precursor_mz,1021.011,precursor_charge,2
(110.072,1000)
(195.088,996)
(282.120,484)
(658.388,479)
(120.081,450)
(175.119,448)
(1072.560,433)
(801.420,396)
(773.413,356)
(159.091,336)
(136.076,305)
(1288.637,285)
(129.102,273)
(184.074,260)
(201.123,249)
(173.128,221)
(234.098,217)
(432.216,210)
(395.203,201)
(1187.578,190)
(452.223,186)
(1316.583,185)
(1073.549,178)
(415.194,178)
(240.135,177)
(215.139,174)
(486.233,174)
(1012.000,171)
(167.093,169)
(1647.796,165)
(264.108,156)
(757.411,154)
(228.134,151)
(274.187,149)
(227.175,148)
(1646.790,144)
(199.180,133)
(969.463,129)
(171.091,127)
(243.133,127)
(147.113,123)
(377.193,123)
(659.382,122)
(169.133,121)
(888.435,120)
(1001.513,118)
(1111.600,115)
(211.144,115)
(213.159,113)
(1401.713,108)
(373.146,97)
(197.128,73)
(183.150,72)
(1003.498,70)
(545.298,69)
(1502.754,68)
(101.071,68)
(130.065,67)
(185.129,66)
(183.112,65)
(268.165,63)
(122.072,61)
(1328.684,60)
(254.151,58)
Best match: HGSLGSTLTDALDDLIGAER, probability 99%
Modifications: none
Elemental formula: C85H141N25O33
Explained intensity: 60%
Backbone bonds with an ion: 16 of 19
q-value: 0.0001
Protein's organism: Neurospora crassa
Observed mass: 2040.007 Da
Peak identities:
175.12	y1
432.22	y4
545.30	y5
658.39	y6
773.41	y7
888.44	y8
1001.51	y9
1072.56	y10
1187.58	y11
1288.64	y12
1401.71	y13
1502.75	y14
195.09	b2
282.12	b3
395.20	b4
452.22	b5
969.46	b10
415.19	y4-NH3
264.11	b3-H2O
377.19	b4-H2O
167.09	a2
1012.00	prec-H2O^2
173.13	SL-CO internal
183.11	SL-H2O internal
185.13	AL internal
197.13	TL-H2O internal
199.18	LI-CO internal
201.12	SL internal
215.14	TL internal
227.18	LI internal
110.07	imm. H

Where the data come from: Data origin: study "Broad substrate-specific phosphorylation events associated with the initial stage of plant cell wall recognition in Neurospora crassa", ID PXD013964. Source organism: Neurospora crassa. The sample: strain: FGSC 2489; genotype: wild type; medium: Vogel's salts, pre-grown on 2% sucrose; treatment: glucomannodextrins; dose: 2 mM; time: 2 minute. For digestion, trypsin was used. Instrument of acquisition: Q Exactive.